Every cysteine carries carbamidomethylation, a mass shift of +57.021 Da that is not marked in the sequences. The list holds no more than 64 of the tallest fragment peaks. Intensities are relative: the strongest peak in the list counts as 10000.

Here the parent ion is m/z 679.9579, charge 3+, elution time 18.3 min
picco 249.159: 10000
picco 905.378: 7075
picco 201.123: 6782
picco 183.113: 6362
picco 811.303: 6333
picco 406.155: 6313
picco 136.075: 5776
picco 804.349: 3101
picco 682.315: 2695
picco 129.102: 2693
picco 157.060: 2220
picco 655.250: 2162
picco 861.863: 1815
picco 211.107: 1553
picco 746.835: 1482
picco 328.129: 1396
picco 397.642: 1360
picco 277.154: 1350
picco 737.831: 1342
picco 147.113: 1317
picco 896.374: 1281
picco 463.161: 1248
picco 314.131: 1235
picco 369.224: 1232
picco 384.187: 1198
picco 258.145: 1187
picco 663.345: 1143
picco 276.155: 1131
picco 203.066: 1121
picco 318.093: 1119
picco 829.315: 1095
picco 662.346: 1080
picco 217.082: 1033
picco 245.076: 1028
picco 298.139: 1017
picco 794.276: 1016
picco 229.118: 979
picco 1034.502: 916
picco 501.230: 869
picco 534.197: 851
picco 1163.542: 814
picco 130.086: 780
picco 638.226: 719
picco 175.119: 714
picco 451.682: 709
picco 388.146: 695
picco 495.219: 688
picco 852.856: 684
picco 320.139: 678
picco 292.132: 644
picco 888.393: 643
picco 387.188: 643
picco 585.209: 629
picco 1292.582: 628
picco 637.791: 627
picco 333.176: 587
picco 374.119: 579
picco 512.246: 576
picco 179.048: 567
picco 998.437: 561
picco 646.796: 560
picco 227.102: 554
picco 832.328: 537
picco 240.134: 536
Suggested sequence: EVSDDEAEEKEDKEEEK
Chance of being right: 0.99
Modifications: none | Chemical formula: C81H128N20O41 | Calculated mass: 2036.8546 Da | Mass error: -1.3 ppm | Intensity explained: 39% | Backbone bonds with an ion: 10 of 16 | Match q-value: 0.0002 | Precursor neutral mass: 2036.852 Da | Order not fixed by the main ion series: E1-V2, K10-E15
Assignments: y1 = 147.113 | y2 = 276.155 | y8 = 1034.502 | y9 = 1163.542 | y10 = 1292.582 | y10^2 = 646.796 | y11^2 = 682.315 | y12^2 = 746.835 | y13^2 = 804.349 | y14^2 = 861.863 | y15^2 = 905.378 | b2 = 229.118 | y1-H2O = 129.102 | y1-NH3 = 130.086 | y2-H2O = 258.145 | y3-H2O = 387.188 | y7-H2O = 888.393 | y10-H2O^2 = 637.791 | y12-H2O^2 = 737.831 | y14-H2O^2 = 852.856 | y15-H2O^2 = 896.374 | b2-H2O = 211.107 | b3-H2O = 298.139 | a2 = 201.123 | int SDD = 318.093

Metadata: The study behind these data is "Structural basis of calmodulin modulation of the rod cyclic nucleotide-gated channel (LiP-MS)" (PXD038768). The sample is from Bos taurus. Sample conditions: material: rod outer segment membranes. Proteins were cut into peptides with trypsin. These are HCD spectra acquired on Orbitrap Exploris 480.